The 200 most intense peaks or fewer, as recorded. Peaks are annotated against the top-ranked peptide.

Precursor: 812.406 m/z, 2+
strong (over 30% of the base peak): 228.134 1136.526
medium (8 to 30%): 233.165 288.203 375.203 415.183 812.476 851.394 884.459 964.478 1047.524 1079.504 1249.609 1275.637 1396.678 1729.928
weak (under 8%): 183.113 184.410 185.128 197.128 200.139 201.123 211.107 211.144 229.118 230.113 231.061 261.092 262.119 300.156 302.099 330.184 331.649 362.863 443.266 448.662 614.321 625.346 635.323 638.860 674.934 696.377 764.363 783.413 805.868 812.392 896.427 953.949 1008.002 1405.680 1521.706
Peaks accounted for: 183.11 = int(LS-H2O), 200.14 = a2, 201.12 = int(LS), 211.11 = b2-NH3, 228.13 = b2, 229.12 = int(DL), 261.09 = int(EM), 262.12 = int(NF), 288.20 = y2, 375.20 = b3, 635.32 = y5, 764.36 = y6, 851.39 = y7, 964.48 = y8, 1079.50 = y9, 1136.53 = y10, 1249.61 = y11, 1396.68 = y12
Top candidate: LNFIGDLSEMTDLR (prob. 0.99)
PTMs: none
Intensity explained: 62%
Backbone bonds with an ion: 9 of 13
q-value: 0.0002
Residues whose order the peaks leave open: L1-N2, M10-D12, L13-R14

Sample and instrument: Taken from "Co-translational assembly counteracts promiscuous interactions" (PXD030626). The origin of the sample is Saccharomyces cerevisiae. Recorded for this sample: material: affinity pull-down eluate. Protease: trypsin. The data come from Orbitrap Fusion Lumos. Multiply charged fragments may be listed at their singly charged m/z, since the data were charge-deconvoluted.